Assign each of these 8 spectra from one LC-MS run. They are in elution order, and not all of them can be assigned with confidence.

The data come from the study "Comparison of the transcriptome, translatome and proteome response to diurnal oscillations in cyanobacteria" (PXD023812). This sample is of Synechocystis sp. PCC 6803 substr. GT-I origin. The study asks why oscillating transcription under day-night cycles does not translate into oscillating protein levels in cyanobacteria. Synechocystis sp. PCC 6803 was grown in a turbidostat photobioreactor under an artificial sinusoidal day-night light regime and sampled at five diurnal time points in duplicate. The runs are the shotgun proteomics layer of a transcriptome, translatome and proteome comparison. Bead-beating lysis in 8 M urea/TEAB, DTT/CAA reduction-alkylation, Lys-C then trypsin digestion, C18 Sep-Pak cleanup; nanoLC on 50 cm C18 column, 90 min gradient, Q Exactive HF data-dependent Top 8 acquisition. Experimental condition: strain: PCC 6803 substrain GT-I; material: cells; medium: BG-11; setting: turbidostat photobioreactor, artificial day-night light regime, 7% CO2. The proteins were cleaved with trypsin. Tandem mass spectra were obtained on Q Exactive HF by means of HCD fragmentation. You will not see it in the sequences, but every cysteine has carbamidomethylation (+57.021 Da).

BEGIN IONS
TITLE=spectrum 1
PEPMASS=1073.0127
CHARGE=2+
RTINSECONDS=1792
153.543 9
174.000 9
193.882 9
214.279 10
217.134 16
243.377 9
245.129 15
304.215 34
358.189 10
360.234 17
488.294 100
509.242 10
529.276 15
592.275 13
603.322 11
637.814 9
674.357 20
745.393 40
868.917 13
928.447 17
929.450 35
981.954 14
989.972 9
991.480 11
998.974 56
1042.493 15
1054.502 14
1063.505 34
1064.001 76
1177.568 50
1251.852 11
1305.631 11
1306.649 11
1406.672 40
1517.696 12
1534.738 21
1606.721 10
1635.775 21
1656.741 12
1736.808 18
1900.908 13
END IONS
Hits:
- FPYTTQTQGNNFAADQRGK picked at isotope +1	0.99
Modifications: none; Molecular formula: C93H138N28O31; Cleavages seen: 13 of 18; Source protein: C-phycocyanin alpha subunit (cpcA, Q54715); Position in protein: 63-81
Peaks accounted for: 217.134 = a2, 245.129 = b2, 360.234 = y3, 488.294 = y4, 509.242 = b4, 592.275 = b5-18, 603.322 = y5, 674.357 = y6, 745.393 = y7, 868.917 = y16^2, 989.972 = y18-18^2, 998.974 = y18^2, 1063.505 = p-18^2, 1064.001 = p-17^2, 1177.568 = y11, 1305.631 = y12, 1406.672 = y13, 1517.696 = y14-17, 1534.738 = y14, 1635.775 = y15, 1656.741 = b15, 1736.808 = y16

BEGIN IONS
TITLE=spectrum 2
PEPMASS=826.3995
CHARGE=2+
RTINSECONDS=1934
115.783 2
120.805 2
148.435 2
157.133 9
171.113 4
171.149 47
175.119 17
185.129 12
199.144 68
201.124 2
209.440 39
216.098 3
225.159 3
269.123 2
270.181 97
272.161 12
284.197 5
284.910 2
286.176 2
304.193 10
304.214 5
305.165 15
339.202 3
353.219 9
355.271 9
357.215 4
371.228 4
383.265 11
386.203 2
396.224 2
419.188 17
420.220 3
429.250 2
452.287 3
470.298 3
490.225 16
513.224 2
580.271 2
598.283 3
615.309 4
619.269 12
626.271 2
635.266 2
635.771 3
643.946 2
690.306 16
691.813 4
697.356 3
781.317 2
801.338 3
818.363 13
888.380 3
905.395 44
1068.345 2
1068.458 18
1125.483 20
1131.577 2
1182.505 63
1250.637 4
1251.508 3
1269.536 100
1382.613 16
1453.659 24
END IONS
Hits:
- VVALSGGYSQAEAN[Deamidated]ER	0.90
Modifications: deamidation on N14; Molecular formula: C69H110N20O27; Cleavages seen: 13 of 15; Source protein: Fructose-bisphosphate aldolase class 1 (fda, P74309); Position in protein: 240-255
Peaks accounted for: 157.133 = internal AL-28, 171.113 = internal VA, 171.149 = a2, 175.119 = y1, 185.129 = internal AL, 199.144 = b2, 201.124 = internal LS, 216.098 = internal SQ, 270.181 = b3, 272.161 = internal ALS, 284.197 = internal VAL, 355.271 = a4, 371.228 = internal VALS, 383.265 = b4, 419.188 = y3, 452.287 = b5-18, 470.298 = b5, 490.225 = y4, 619.269 = y5, 626.271 = y12-18^2, 635.266 = y12^2, 635.771 = y12^2 iso1, 690.306 = y6, 691.813 = y13^2, 801.338 = y7-17, 818.363 = y7, 905.395 = y8, 1068.458 = y9, 1125.483 = y10, 1182.505 = y11, 1269.536 = y12, 1382.613 = y13, 1453.659 = y14

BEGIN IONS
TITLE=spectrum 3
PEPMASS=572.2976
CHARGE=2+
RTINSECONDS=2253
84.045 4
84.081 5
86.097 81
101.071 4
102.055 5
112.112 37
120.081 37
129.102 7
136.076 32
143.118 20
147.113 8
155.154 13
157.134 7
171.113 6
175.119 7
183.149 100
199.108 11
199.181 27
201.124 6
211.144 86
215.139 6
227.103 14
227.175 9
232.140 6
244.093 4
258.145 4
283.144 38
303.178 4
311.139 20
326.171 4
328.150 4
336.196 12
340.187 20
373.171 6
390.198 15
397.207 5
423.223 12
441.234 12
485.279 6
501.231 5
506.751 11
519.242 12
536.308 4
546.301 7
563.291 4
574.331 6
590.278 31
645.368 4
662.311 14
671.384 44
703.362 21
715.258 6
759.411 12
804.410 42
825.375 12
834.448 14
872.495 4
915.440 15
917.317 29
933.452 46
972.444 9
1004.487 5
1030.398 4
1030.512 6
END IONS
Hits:
- [Delta:H(2)C(2)]-IAETLAENEK	0.85
Modifications: an acetaldehyde adduct on the N-terminus; Cleavages seen: 8 of 9; Source protein: Allophycocyanin subunit alpha-B (apcD, P72870); Position in protein: 39-48
Peaks accounted for: 84.045 = Imm-E-18, 84.081 = Imm-K-17, 86.097 = Imm-L/I, 102.055 = Imm-E, 112.112 = a1, 129.102 = y1-18, 147.113 = y1, 183.149 = a2, 211.144 = b2, 215.139 = internal TL, 244.093 = internal EN, 258.145 = y2-18, 340.187 = b3, 373.171 = y3-17, 390.198 = y3, 423.223 = b4-18, 441.234 = b4, 501.231 = y4-18, 519.242 = y4, 536.308 = b5-18, 563.291 = p-18^2, 590.278 = y5, 703.362 = y6, 804.410 = y7, 915.440 = y8-18, 933.452 = y8, 1004.487 = y9

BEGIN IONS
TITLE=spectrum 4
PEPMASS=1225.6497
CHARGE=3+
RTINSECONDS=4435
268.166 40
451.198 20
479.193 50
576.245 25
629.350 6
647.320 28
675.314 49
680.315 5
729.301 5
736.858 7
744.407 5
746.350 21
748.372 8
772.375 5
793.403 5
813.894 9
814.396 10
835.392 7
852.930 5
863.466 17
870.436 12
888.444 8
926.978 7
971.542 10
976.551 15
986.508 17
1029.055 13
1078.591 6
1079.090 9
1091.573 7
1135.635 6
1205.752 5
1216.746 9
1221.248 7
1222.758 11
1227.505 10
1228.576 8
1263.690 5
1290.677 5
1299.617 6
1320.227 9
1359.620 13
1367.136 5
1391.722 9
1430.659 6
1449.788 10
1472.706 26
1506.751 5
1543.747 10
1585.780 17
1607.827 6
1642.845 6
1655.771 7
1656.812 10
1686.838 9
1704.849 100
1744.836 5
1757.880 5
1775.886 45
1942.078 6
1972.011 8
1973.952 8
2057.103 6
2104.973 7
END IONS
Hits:
- VTNFDSITSALQELVN[Deamidated]GNADAVINDRPVLLYAIK	0.60
Peaks accounted for: 971.542 = y18^2, 1029.055 = y19^2, 1078.591 = y20^2, 1079.090 = y20^2 iso1, 1263.690 = y23^2, 1320.227 = y24^2, 1449.788 = y27^2, 1942.078 = y18, 2057.103 = y19

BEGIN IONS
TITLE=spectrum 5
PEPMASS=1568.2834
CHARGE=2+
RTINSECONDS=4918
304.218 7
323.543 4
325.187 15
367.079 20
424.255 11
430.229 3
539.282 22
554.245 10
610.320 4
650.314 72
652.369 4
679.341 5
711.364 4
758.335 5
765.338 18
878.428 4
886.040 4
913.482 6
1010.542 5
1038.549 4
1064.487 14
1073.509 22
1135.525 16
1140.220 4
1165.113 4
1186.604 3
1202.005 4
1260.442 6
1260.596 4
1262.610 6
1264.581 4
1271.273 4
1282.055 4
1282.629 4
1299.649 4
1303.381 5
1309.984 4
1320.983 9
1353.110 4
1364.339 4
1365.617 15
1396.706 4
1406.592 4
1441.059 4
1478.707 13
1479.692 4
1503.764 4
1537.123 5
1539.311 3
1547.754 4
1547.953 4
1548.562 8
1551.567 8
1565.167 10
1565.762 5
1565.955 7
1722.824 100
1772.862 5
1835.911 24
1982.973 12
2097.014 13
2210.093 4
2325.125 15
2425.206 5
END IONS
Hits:
- ADSLPNLVDLNFLPFLTEAGEIDPNYEK picked at isotope +1	0.99
Modifications: none; Molecular formula: C143H216N32O47; Cleavages seen: 15 of 27; Source protein: Slr1035 protein (slr1035, P73146); Position in protein: 2-29
Peaks accounted for: 325.187 = internal LPN, 424.255 = internal PNLV, 539.282 = internal PNLVD, 650.314 = y5, 652.369 = internal PNLVDL, 711.364 = b7, 765.338 = y6, 878.428 = y7, 1038.549 = b10, 1064.487 = y9, 1135.525 = y10, 1264.581 = y11, 1282.629 = b12-17, 1299.649 = b12, 1365.617 = y12, 1478.707 = y13, 1722.824 = y15, 1835.911 = y16, 1982.973 = y17, 2097.014 = y18, 2210.093 = y19, 2325.125 = y20

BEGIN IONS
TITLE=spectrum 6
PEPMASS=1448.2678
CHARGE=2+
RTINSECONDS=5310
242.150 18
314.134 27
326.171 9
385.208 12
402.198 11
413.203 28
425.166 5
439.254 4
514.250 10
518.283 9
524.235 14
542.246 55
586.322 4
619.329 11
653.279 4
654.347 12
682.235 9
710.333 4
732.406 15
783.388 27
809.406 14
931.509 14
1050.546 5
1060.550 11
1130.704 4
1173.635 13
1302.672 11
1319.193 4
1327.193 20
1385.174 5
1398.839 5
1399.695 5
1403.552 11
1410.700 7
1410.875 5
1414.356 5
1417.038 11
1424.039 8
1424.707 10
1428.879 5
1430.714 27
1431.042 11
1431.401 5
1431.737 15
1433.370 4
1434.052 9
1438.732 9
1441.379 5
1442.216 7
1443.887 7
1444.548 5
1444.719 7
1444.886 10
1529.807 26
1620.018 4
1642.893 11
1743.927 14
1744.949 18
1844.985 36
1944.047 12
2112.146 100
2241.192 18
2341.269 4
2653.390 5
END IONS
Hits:
- IQPTDVEPAVTTLVQELEAQLTELEK picked at isotope +1	0.99
Modifications: none; Molecular formula: C127H212N30O46; Cleavages seen: 15 of 25; Source protein: oligopeptidase A (prlC, P74571); Position in protein: 41-66
Peaks accounted for: 242.150 = b2, 314.134 = internal PTD, 326.171 = internal VEP, 413.203 = internal PTDV, 518.283 = y4, 542.246 = internal PTDVE, 619.329 = y5, 654.347 = b6, 732.406 = y6, 783.388 = b7, 931.509 = y8, 1050.546 = b10, 1060.550 = y9, 1173.635 = y10, 1302.672 = y11, 1327.193 = y24^2, 1529.807 = y13, 1642.893 = y14, 1743.927 = y15, 1844.985 = y16, 1944.047 = y17, 2112.146 = y19, 2241.192 = y20, 2653.390 = y24

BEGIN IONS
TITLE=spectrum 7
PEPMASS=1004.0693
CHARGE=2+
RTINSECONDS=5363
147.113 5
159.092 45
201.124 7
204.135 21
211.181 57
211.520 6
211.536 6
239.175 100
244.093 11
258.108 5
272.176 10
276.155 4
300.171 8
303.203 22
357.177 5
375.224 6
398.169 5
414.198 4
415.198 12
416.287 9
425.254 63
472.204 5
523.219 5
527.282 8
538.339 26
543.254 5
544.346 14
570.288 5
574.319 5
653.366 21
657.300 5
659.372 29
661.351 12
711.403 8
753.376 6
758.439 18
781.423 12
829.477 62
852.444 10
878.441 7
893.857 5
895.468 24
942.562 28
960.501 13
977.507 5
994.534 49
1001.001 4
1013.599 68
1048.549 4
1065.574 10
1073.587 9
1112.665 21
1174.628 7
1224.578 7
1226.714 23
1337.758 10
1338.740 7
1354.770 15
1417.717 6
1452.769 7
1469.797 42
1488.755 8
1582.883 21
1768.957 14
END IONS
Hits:
- [Delta:H(2)C(2)]-VLWLDQNVAIAVDQIVGK	0.80
Peaks accounted for: 147.113 = y1, 159.092 = Imm-W, 204.135 = y2, 211.181 = a2, 239.175 = b2, 244.093 = internal DQ, 272.176 = internal LW-28, 300.171 = internal LW, 303.203 = y3, 357.177 = internal LDQ, 414.198 = internal AVDQ, 415.198 = internal WLD, 416.287 = y4, 425.254 = b3, 538.339 = b4, 543.254 = internal WLDQ, 544.346 = y5, 653.366 = b5, 659.372 = y6, 758.439 = y7, 781.423 = b6, 829.477 = y8, 878.441 = b7-17, 895.468 = b7, 942.562 = y9, 977.507 = b8-17, 994.534 = b8, 1013.599 = y10, 1048.549 = b9-17, 1065.574 = b9, 1112.665 = y11, 1226.714 = y12, 1354.770 = y13, 1452.769 = y14-17, 1469.797 = y14, 1582.883 = y15, 1768.957 = y16

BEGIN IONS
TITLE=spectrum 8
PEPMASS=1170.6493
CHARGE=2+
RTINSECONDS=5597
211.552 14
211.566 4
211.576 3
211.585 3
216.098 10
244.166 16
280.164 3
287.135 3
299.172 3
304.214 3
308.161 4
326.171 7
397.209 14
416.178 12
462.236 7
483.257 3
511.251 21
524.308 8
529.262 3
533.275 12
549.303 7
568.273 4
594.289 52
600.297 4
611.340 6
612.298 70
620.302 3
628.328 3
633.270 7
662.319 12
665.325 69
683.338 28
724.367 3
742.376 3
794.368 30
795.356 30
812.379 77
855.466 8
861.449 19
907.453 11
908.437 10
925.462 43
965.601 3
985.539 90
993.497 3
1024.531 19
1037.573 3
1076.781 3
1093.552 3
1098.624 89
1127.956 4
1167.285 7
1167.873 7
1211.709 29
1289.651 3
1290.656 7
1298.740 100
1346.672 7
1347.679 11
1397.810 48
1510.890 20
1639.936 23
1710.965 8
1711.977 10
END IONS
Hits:
- QTLANTAELVSILPLIEASMPK picked at isotope +1	0.75
- Q[Deamidated]TLANTAELVSILPLIEASMPK	0.20
Either deamidation, or the instrument picked a heavier isotope.
Source protein: Slr1557 protein (slr1557, P74588); Position in protein: 260-281
Peaks accounted for for the leading candidate: 216.098 = internal NT, 244.166 = y2, 287.135 = internal ANT, 299.172 = internal LAN, 326.171 = b3-17, 397.209 = b4-17, 416.178 = internal NTAE, 462.236 = y4, 511.251 = b5-17, 524.308 = internal PLIEA, 533.275 = y5, 611.340 = internal PLIEAS, 612.298 = b6-17, 662.319 = y6, 683.338 = b7-17, 812.379 = b8-17, 925.462 = b9-17, 985.539 = y9, 1024.531 = b10-17, 1098.624 = y10, 1211.709 = y11, 1298.740 = y12, 1397.810 = y13, 1510.890 = y14, 1639.936 = y15, 1710.965 = y16, 1711.977 = y16 iso1